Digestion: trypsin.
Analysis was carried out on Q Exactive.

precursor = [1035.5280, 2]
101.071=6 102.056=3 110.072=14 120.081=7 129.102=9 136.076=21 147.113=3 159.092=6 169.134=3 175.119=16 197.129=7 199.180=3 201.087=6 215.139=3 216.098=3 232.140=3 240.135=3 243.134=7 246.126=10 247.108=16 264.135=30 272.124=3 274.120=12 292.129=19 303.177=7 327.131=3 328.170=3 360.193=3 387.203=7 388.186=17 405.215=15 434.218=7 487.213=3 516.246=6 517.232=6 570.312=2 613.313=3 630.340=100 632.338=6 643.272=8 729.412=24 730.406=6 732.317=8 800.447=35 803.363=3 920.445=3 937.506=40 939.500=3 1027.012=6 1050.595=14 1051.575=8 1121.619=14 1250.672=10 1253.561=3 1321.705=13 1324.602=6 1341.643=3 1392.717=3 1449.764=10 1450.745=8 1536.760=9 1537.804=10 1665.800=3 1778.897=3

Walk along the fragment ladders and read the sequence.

Neutral mass 2069.041 Da (precursor m/z 1035.5280, 2+).

We read the y series from the C-terminus, starting from water plus a proton (19.018):
y1 175.119: +156.101 = R
y2 232.140: +57.021 = G
y3 303.177: +71.037 = A
y4 434.218: +131.041 = M
y6 630.340: +196.122 = a mass that would fit P + V
y7 729.412: +99.072 = V
y8 800.447: +71.035 = A
y9 937.506: +137.059 = H
y10 1050.595: +113.089 = L/I
y11 1121.619: +71.024 = A
y12 1250.672: +129.053 = E
y13 1321.705: +71.033 = A
y ion 1449.764: +128.059 = a mass that would fit Q, or A + G
From the end of the y ladder to the whole peptide (MH+): 620.28 = a gap of unknown composition

Beginning at a proton (1.007), read the b ions from the N-terminus:
b2 292.129: +291.122 = a mass that would fit Q + Y
b3 405.215: +113.086 = L/I
b ion 1341.643: +936.428 = a gap of unknown composition

From b 405.215, y 1449.764 and the neutral mass: 216.08 = a mass that would fit D + T, or E + S

What the steps support is <291.122>L<216.08><128.059>AEALHAV<196.122>MAGR; they leave the rest open. Read L as L or I.

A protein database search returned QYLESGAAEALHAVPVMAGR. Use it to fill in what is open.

- QY: calculated 291.122, observed 291.122
- ES: calculated 216.075, observed 216.08
- GA: calculated 128.059, observed 128.059
- PV: calculated 196.121, observed 196.122
Peptide mass: 2069.036 Da (calculated).

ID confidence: near certain
Peak annotations:
101.071,a1
102.056,immonium E
110.072,immonium H
136.076,immonium Y
169.134,internal-VP-CO
175.119,y1
197.129,internal-VP
201.087,internal-AE
215.139,internal-LE-CO
216.098,internal-SGA
232.140,y2
243.134,internal-LE
264.135,a2
272.124,internal-AAE
274.120,b2-H2O
292.129,b2
303.177,y3
328.170,internal-PVM
387.203,b3-H2O
388.186,b3-NH3
405.215,b3
434.218,y4
516.246,b4-H2O
517.232,b4-NH3
613.313,y6-NH3
630.340,y6
729.412,y7
732.317,b7-NH3
800.447,y8
803.363,b8-NH3
937.506,y9
1027.012,prec-NH3^2+
1050.595,y10
1121.619,y11
1250.672,y12
1321.705,y13
1324.602,b13-NH3
1341.643,b13
1449.764,y15